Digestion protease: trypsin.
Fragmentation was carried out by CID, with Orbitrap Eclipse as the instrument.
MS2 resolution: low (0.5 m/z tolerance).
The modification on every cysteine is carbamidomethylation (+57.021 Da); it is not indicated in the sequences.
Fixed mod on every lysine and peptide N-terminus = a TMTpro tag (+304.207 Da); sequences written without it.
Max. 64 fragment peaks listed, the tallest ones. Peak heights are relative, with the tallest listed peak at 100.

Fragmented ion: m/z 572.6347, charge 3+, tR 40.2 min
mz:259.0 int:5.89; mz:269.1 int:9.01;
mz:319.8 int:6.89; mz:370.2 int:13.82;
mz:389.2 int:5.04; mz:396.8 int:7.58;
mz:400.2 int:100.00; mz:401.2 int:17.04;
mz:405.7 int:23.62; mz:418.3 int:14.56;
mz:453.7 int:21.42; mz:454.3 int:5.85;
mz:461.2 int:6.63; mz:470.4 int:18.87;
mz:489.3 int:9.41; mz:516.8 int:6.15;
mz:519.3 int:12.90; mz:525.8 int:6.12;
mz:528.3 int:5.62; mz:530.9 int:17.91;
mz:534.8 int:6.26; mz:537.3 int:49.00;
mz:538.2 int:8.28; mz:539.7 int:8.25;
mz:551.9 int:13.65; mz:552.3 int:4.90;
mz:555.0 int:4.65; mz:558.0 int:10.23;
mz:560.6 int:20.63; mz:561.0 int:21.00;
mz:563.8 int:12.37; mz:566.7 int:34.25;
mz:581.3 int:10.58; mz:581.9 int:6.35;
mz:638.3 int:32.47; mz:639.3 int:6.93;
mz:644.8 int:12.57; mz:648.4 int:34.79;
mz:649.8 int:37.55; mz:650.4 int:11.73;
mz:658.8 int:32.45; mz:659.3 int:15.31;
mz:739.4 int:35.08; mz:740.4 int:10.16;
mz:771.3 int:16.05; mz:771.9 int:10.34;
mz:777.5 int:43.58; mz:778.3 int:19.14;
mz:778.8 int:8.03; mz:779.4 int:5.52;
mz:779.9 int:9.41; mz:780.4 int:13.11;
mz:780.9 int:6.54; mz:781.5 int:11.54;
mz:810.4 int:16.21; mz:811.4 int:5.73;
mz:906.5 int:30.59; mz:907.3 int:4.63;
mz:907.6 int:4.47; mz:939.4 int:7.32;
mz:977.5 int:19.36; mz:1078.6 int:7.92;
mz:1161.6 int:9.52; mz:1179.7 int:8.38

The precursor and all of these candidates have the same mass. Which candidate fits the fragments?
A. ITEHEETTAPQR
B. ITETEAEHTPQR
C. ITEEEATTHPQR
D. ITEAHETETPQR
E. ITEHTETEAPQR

C, sequence ITEEEATTHPQR. Matching the b and y ions to the spectrum gives 8 for A, 11 for B, 23 for C, 8 for D and 8 for E.

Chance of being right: 0.99
Fragment matches: 400.2 y3+; 537.3 y4+; 777.5 b4+; 649.8 y11++; 739.4 y6+; 648.4 b3+; 566.7 precursor-H2O+++; 638.3 y5+; 658.8 b9++; 906.5 b5+; 405.7 y7++; 453.7 b5++; 977.5 b6+; 778.3 b4+ isotope; 470.4 y8++; 530.9 b7-H2O++; 401.2 y3+ isotope; 810.4 y7+; 771.3 b11++; 418.3 b1+; 370.2 y6++; 519.3 b2+; 581.3 b8-H2O++; 740.4 y6+ isotope; 1161.6 b8-H2O+; 489.3 b6++; 269.1 y4++; 1179.7 b8+; 538.2 y4+ isotope; 539.7 b7++; 1078.6 b7+; 396.8 y7-H2O++; 939.4 y8+; 639.3 y5+ isotope; 319.8 y5++; 461.2 y8-H2O++; 534.8 y9++; 525.8 y9-H2O++; 811.4 y7+ isotope; 389.2 b4++